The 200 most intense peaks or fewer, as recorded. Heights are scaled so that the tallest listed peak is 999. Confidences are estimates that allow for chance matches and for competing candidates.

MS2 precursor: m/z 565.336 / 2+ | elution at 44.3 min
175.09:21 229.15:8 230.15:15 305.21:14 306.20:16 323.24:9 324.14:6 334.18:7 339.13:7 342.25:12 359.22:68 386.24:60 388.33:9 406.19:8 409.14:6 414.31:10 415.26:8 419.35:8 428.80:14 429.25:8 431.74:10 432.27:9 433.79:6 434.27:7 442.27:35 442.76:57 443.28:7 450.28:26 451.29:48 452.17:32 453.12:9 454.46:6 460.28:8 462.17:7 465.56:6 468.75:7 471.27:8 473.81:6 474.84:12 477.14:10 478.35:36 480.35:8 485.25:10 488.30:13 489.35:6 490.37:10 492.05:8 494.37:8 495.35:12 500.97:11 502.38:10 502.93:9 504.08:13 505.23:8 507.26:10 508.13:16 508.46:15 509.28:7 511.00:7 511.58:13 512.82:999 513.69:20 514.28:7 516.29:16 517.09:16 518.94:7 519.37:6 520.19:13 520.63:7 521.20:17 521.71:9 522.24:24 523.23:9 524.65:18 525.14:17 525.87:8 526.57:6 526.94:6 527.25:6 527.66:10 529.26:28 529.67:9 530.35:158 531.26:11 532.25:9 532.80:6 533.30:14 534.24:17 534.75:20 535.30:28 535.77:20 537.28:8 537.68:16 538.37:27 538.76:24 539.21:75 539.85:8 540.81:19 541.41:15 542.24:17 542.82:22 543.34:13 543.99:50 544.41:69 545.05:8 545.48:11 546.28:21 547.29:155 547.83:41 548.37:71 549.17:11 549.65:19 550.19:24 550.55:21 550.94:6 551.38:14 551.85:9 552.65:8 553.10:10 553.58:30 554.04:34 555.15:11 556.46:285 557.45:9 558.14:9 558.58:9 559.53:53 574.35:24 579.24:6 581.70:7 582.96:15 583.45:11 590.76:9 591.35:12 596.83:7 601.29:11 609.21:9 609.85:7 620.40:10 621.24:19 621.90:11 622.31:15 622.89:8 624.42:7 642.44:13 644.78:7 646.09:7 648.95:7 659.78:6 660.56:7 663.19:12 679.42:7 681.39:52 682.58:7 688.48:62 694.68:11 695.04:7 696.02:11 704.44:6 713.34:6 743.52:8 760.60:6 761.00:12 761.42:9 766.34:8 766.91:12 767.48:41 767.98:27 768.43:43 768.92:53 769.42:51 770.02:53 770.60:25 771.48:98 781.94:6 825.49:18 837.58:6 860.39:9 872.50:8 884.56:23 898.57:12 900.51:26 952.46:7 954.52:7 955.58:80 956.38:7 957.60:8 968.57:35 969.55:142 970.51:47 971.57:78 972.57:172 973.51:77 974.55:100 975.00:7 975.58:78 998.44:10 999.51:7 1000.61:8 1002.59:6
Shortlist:
  [+304.2071]-HSIELAR	85%
  other	15%
Molecular formula: C43[13C]7H85N13[15N]2O14; Intensity explained: 13%; Bond coverage: 5 of 6; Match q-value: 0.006; Order not fixed by the main ion series: I3-E4
Peak assignments:
* 175.09 = y_1+ +R
* 359.22 = y_3+ +LA
* 688.48 = y_6+ +SIE
* 442.27 = b_1+ +[+304.2071]-H
* 529.26 = b_2+ +S
* 771.48 = b_4+ +IE
* 884.56 = b_5+ +L
* 955.58 = b_6+ +A
* 556.46 = precursor-H2O++

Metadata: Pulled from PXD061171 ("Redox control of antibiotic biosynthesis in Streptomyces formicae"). organism=Streptomyces formicae. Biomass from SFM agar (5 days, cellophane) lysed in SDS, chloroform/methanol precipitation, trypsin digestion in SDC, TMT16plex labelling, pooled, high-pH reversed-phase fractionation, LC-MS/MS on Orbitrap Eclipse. The sample: material: whole-cell biomass; medium: SFM agar; time: 5 days growth. Peptides were produced with trypsin as the protease. Acquisition: CID on Orbitrap Eclipse. Low-resolution MS/MS; allow 0.5 m/z on fragment masses.